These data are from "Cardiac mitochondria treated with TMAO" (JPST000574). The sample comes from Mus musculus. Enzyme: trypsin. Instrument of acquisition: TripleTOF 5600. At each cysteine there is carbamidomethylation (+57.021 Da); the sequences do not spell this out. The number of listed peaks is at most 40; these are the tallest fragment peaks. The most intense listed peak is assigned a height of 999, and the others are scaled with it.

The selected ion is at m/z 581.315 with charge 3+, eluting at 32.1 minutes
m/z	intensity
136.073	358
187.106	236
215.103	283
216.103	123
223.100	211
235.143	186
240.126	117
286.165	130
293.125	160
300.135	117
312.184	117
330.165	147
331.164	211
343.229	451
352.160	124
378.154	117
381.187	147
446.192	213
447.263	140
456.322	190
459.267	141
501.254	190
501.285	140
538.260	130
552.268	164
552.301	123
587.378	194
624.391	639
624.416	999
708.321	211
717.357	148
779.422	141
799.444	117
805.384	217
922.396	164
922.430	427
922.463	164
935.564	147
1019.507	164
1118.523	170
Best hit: DVYVDSKDPVPALPVK
ID confidence: 0.90
Molecular formula: C80H128N18O25
Matched intensity: 43%
Bonds covered: 6 of 15
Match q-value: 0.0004
Source protein: NADH dehydrogenase [ubiquinone] 1 alpha subcomplex assembly factor 4 (Ndufaf4, Q9D1H6)
Residues: 67-82
Protein's organism: Mus musculus
Precursor neutral mass: 1740.923 Da
Annotation:
136.07,imm. Y
187.11,a_2
215.10,b_2
331.16,int(DSK)
343.23,y_3
446.19,int(DSKD)
456.32,y_4
624.42,y_6
922.43,b_8
935.56,y_9
1118.52,b_10